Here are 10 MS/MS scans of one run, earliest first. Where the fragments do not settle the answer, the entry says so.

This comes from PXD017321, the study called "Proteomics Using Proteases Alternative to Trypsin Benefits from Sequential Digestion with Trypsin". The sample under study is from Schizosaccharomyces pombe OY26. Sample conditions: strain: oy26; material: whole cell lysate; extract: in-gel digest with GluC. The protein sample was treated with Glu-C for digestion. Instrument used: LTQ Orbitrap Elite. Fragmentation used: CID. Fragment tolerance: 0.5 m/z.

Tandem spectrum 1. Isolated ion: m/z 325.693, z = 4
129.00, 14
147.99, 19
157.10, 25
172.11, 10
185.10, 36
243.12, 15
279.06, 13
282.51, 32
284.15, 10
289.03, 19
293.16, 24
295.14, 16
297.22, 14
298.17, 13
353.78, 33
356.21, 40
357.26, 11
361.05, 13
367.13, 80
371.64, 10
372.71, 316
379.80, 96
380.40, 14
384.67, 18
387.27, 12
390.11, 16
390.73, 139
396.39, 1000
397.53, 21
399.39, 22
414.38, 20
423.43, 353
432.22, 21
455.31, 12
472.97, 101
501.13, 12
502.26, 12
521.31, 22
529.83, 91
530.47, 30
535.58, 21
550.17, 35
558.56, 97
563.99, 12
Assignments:
- 396.39: y11^3
- 423.43: y7^2
- 372.71: y10^3
- 472.97: y8^2
- 558.56: y10^2
- 379.80: y6^2
- 529.83: y9^2
- 356.21: b4
- 185.10: b2
- 157.10: a2
- 357.26: b4+i
Rank 1: IAGNVSARKRVE (confidence 95%)
Intensity explained: 74%
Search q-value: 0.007
Residues whose order the peaks leave open: A7-E12

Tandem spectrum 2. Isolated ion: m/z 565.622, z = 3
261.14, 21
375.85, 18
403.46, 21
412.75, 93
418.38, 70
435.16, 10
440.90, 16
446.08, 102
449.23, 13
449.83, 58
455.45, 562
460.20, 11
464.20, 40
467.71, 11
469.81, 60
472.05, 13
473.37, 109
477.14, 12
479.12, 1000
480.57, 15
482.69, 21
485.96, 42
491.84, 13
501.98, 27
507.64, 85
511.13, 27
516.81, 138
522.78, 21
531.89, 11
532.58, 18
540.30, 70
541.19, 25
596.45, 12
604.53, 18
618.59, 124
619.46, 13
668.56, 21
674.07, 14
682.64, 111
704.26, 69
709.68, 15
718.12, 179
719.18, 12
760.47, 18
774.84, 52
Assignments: nothing assigned
Rank 1: no peptide assigned

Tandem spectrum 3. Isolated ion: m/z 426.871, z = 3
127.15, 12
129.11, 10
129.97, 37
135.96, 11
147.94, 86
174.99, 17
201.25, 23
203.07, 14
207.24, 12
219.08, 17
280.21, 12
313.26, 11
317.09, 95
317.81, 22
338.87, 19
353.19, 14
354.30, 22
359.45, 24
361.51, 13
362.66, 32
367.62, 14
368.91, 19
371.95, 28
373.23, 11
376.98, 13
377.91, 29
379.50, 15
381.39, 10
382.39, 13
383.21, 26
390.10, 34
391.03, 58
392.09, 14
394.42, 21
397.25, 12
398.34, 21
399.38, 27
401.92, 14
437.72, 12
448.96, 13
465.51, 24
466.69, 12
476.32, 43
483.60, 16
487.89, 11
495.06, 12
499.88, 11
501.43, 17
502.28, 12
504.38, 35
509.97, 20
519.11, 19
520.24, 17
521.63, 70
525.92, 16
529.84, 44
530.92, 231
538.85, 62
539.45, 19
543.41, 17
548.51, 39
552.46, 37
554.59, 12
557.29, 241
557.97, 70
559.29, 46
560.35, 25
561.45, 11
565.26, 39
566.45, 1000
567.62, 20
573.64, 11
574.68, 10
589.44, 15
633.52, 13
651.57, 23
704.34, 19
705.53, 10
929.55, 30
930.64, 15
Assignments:
- 566.45: b10^2
- 557.29: b10-H2O^2 or b5-NH3
- 530.92: b9^2
- 147.94: y1
- 538.85: y9^2
- 129.97: y1-H2O
Rank 1: AMSRKLDEEAE (confidence 95%)
Intensity explained: 50%
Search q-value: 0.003
Residues whose order the peaks leave open: A1-M2, S3-E9

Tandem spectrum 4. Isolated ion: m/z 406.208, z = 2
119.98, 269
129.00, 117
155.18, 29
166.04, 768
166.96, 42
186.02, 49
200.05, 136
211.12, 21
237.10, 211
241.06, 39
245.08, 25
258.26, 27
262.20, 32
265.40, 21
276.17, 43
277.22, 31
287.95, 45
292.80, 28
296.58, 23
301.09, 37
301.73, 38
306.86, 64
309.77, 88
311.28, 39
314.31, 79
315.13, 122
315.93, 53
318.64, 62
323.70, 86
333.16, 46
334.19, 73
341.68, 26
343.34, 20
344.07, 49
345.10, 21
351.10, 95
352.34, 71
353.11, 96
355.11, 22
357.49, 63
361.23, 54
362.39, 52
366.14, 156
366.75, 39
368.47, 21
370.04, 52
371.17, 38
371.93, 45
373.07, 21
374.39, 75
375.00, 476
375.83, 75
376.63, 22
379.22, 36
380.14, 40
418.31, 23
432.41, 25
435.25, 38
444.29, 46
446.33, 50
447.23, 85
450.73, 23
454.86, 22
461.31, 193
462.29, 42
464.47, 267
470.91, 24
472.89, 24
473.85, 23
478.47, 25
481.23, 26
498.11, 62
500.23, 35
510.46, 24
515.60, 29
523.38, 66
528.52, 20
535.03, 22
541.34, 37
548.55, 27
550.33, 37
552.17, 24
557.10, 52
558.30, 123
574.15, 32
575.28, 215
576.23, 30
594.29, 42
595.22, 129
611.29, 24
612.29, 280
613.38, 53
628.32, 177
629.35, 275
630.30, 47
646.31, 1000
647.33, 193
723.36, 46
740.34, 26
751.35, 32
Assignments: nothing assigned
Rank 1: none found

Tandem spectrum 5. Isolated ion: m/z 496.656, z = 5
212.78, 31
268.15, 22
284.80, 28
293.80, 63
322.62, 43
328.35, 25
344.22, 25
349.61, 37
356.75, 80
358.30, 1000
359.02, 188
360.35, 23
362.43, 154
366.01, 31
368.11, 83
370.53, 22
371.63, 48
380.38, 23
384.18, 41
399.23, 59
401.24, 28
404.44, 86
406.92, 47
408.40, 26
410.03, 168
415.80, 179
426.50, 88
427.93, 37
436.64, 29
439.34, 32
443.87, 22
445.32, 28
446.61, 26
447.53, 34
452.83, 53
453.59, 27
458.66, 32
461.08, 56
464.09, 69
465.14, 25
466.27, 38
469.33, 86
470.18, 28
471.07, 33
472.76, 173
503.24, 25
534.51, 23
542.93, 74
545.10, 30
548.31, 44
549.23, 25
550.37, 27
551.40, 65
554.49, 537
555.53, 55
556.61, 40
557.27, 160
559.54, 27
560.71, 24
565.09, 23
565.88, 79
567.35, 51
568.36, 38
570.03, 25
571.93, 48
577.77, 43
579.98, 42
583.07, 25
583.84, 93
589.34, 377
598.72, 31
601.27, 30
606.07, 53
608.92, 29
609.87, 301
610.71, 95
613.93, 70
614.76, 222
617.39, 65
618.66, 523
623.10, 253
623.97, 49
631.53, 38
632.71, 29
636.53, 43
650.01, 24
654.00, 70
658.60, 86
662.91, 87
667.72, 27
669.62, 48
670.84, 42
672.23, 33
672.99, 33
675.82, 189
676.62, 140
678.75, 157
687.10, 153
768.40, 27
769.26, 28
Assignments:
- 358.30: y6^2
- 554.49: y9^2
- 618.66: y10^2
- 589.34: b14^3
- 623.10: b10^2
- 675.82: y11^2
- 415.80: y7^2 or b10^3
- 472.76: y8^2
- 687.10: b11^2
- 469.33: b4
- 470.18: b4+i
Rank 1: KRALDRQNFDQYNDLRRAAE (confidence 95%)
Intensity explained: 41%
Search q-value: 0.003
Residues whose order the peaks leave open: K1-L4, D5-F9, N13-D14, L15-E20

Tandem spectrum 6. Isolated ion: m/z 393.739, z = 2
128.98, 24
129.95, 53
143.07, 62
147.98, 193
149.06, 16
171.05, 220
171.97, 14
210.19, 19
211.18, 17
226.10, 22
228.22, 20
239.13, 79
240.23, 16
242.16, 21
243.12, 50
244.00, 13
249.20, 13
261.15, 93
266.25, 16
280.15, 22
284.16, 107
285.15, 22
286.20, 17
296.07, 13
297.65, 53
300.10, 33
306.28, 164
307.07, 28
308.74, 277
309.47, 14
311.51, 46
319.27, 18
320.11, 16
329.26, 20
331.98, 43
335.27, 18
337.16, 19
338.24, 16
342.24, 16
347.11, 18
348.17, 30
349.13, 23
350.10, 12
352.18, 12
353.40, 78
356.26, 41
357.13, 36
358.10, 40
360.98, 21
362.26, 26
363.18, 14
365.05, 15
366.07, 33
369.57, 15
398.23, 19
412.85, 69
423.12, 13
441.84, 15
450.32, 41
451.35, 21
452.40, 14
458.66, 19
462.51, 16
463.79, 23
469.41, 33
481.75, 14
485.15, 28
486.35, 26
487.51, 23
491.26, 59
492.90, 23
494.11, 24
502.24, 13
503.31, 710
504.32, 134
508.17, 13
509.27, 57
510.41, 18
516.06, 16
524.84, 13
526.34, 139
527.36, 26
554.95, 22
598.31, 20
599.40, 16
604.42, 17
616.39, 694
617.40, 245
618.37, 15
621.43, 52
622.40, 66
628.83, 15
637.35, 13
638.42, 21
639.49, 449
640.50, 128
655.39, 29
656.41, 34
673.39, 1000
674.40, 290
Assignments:
- 673.39: y6
- 503.31: y4
- 616.39: y5
- 639.49: b6
- 674.40: y6+i
- 308.74: y5^2
- 617.40: y5+i
- 171.05: b2
- 147.98: y1
- 526.34: b5
- 504.32: y4+i
- 640.50: b6+i
- 284.16: b3
- 261.15: y2
- 622.40: b6-NH3
- 143.07: a2
- 509.27: b5-NH3
- 621.43: b6-H2O
- 656.41: y6-NH3
- 655.39: y6-H2O
- 527.36: b5+i
- 510.41: b5-NH3+i
Rank 1: LGLNKLE (confidence 90%)
Intensity explained: 71%
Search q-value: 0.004
Residues whose order the peaks leave open: N4-K5

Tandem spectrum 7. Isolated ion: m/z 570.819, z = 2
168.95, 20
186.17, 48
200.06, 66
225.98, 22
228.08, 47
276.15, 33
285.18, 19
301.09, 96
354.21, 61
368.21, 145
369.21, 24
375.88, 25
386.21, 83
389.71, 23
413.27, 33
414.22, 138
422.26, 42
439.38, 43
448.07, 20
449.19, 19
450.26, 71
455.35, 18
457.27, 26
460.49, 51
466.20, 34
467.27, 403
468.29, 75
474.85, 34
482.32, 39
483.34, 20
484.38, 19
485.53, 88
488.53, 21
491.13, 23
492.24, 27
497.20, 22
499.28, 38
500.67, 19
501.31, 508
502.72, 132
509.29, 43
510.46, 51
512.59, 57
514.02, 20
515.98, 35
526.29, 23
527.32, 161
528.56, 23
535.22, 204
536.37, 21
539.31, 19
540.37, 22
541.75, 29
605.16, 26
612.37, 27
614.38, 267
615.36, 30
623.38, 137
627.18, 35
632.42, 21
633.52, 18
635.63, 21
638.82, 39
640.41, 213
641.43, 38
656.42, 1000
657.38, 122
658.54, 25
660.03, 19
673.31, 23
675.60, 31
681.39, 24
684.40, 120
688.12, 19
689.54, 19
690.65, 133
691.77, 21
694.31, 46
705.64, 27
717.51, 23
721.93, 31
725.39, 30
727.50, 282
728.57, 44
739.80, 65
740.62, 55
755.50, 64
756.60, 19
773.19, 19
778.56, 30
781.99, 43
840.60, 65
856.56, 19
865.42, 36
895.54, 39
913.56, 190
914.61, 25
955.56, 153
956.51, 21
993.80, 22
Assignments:
- 501.31: y4
- 727.50: y6
- 614.38: y5
- 640.41: b6
- 527.32: b5
- 955.56: y8
- 414.22: b4
- 623.38: b6-NH3
- 301.09: b3
- 386.21: a4 or y3-H2O
- 840.60: y7
- 186.17: b2
- 728.57: y6+i
- 509.29: b5-H2O
- 641.43: b6+i
- 865.42: b8
- 276.15: y2
- 615.36: y5+i
- 956.51: y8+i
Rank 1: NADIILPQKE (confidence 98%)
Intensity explained: 33%
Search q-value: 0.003
Residues whose order the peaks leave open: N1-A2, P7-Q8, K9-E10

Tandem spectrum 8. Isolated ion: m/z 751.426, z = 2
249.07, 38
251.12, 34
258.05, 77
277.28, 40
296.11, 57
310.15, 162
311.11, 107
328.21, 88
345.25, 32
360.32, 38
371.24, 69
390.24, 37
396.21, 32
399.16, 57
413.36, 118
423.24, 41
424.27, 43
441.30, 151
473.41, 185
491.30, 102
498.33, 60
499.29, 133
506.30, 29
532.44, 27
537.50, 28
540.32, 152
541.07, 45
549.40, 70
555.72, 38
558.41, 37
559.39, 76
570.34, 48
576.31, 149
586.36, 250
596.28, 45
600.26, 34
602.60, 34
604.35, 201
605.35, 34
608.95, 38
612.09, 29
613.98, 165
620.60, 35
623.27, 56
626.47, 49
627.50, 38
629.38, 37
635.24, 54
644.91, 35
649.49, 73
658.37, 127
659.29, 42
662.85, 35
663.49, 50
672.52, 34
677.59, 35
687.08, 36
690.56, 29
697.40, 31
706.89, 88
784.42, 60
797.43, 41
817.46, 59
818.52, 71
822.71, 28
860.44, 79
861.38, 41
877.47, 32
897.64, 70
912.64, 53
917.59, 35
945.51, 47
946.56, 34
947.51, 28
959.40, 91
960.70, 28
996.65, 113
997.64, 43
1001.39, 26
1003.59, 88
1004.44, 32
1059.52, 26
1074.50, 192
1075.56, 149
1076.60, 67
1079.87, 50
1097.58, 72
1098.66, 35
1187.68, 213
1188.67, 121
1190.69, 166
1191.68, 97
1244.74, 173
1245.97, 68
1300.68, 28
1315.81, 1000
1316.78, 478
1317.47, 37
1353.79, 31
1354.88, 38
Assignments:
- 586.36: a5
- 473.41: a4 or y4-H2O
- 1244.74: y11
- 613.98: y11-H2O^2
- 491.30: y4
- 328.21: b3-NH3
- 258.05: b2
- 817.46: y7
- 596.28: b5-H2O
- 249.07: y2
- 629.38: y5-H2O
Rank 1: EKSRLAAVRKNTE (confidence 90%) / TGVIKPGMIVTFAPA (confidence 5%)
The evidence is split between these peptides.
Intensity explained: 15%
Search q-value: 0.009
Residues whose order the peaks leave open: E1-K2, S3-A6, A7-R9, K10-N11, T12-E13

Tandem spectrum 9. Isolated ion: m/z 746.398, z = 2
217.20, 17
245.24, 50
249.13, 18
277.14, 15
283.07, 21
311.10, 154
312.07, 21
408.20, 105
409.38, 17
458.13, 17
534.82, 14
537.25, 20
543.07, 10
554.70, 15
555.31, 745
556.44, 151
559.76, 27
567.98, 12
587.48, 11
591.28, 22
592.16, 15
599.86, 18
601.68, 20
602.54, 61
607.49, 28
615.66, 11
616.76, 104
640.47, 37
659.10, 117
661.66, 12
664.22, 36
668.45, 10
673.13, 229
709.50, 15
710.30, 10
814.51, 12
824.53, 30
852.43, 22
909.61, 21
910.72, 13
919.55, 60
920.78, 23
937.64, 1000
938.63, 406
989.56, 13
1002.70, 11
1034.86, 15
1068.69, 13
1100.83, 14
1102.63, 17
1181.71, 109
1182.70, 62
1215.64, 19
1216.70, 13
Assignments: nothing assigned
Rank 1: unknown

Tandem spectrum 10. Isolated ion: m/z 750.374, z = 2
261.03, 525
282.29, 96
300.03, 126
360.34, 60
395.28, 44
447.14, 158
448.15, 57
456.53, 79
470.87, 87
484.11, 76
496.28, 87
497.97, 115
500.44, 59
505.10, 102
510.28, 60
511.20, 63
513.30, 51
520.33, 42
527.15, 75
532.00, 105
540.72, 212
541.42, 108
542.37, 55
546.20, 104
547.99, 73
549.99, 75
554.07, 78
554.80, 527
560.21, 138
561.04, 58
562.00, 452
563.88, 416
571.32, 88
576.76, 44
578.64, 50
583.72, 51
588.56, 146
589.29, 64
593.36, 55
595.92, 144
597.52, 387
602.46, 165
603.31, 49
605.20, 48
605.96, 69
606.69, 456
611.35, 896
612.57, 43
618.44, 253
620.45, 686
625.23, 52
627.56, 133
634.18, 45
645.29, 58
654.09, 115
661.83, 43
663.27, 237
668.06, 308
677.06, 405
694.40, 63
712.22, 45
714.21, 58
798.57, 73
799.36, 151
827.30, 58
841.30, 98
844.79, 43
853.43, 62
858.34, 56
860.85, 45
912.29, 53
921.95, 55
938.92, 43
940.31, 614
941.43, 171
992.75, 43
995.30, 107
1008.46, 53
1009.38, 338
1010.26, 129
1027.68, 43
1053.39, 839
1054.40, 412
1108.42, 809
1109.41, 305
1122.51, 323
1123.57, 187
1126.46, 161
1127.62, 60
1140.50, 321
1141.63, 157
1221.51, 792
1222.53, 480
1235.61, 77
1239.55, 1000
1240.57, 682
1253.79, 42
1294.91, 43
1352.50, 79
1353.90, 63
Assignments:
- 1239.55: b11
- 1053.39: b9
- 1221.51: b11-H2O
- 620.45: b11^2
- 1240.57: b11+i
- 940.31: b8
- 261.03: y2
- 1222.53: b11-H2O+i
- 1054.40: b9+i
- 677.06: b12^2
- 1140.50: b10
- 941.43: b8+i
- 447.14: y4
- 1141.63: b10+i
- 560.21: y5
- 841.30: b7
- 470.87: b8^2
- 1352.50: b12
- 589.29: b5
- 561.04: y5+i
- 448.15: y4+i
- 912.29: a8
Rank 1: LSDIC[Carbamidomethyl]HDVLSVLE (confidence 95%)
Intensity explained: 42%
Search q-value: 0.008
Residues whose order the peaks leave open: L1-C5, H6-D7